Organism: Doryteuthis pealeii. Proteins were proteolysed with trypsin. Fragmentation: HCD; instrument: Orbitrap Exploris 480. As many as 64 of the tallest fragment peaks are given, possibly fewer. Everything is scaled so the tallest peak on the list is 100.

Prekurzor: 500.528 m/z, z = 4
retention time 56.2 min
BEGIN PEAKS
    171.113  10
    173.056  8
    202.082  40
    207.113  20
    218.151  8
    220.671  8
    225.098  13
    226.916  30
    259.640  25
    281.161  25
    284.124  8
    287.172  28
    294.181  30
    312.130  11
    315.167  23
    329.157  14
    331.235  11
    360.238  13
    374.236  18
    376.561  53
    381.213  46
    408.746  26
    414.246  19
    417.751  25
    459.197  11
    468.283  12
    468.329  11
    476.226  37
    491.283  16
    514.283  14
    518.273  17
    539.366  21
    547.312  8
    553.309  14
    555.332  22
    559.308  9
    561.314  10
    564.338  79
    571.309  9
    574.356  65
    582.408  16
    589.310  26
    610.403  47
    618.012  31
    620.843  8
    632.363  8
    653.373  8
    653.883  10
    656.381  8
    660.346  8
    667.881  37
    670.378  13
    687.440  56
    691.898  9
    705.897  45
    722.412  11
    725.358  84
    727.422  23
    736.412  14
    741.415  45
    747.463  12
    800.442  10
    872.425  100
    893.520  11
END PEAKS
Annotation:
* 294.181 = y2 +FK
* 381.213 = y3 +S
* 518.273 = y4 +H
* 259.640 = y4++
* 660.346 = y6 +AA
* 564.338 = y10++
* 376.561 = y10+++
* 618.012 = y17+++
* 476.226 = b4
* 589.310 = b5 +I
* 872.425 = b8 +PAD
* 571.309 = b10++ +IR
* 620.843 = b11++ +V
* 670.378 = b12++ +V
* 705.897 = b13++ +A
* 741.415 = b14++ +A
* 555.332 = y10-H2O++
* 459.197 = b4-NH3
* 561.314 = a5
* 171.113 = internal-VA
* 173.056 = internal-GD
* 225.098 = internal-HS
* 284.124 = internal-PAD
* 329.157 = internal-GDR
* 468.329 = internal-IRVV
* 553.309 = internal-PADIR
Peptide candidates:
* FGDRIPADIRVVAAHSFK [99%]
Mods: none | Intensity explained: 46% | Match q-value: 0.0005